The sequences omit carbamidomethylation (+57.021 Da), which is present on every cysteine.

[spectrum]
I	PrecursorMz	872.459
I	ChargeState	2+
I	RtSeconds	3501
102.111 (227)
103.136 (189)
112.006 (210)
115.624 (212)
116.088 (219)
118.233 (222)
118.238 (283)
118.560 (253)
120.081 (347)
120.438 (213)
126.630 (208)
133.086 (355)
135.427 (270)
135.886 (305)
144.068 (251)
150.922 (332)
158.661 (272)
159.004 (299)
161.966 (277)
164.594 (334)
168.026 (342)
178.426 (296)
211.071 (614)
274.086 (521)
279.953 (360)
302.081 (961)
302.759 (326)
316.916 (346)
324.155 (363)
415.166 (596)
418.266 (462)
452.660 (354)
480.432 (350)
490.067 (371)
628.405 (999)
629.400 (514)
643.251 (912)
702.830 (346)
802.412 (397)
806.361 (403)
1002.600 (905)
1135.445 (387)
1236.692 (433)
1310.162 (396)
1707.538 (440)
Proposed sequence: (+26.02)-DCLGNGVLGGFPITGLK - 40% / none of these - 60%
Labelled peaks:
- 628.41: y6+
- 302.08: b2+
- 643.25: b6+
- 1002.60: y10+
- 415.17: b3+
- 274.09: a2+
- 418.27: y4+
- 120.08: imm(F)

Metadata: The sample under study is from Prevotella intermedia ATCC 25611 = DSM 20706. Sample conditions: strain: ATCC 25611; medium: brain-heart infusion and tryptic soy broth with hemin, vitamin K and cysteine; time: 24 h growth. Enzyme used for proteolysis: trypsin. Source instrument: Orbitrap Fusion Lumos.